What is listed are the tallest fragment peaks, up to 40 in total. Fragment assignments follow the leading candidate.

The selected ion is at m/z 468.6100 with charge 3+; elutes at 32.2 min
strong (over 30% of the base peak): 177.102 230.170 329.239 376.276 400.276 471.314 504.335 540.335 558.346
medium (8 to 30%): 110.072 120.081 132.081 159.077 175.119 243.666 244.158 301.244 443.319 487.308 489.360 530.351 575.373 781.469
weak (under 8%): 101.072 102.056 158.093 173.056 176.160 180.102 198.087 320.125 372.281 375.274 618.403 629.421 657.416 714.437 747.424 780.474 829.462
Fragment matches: 376.276 [y1] | 489.360 [y2] | 329.239 [b1] | 400.276 [b2] | 487.308 [b3] | 301.244 [a1] | 372.281 [a2] | 102.056 [Imm-E] | 230.170 [tag ion]
Match: (tmt)-VASSPEDLK(tmt)
ID confidence: 95%
PTMs: a TMT 6/10/11-plex tag on the N-terminus and a TMT 6/10/11-plex tag on K9
Formula: C56[13C]8H108N12[15N]2O20
Calculated monoisotopic mass: 1402.8073 Da
Mass error: +0.6 ppm
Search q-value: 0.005
Protein: Small ribosomal subunit protein mS27 (Mrps27, Q8BK72)
Position in protein: 266-274
Protein's organism: Mus musculus
Another precursor seems to contribute: (tmt)-VAASVGNAQK(tmt) (3+, m/z 468.29): 471.314 [b3] | 504.335 [y2] | 558.346 [b4] | 575.373 [y3] | 657.416 [b5] | 714.437 [b6]

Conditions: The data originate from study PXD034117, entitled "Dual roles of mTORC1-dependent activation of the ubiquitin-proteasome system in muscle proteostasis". Taxon: Mus musculus. Proteolysis was carried out with trypsin. Run on Q Exactive HF.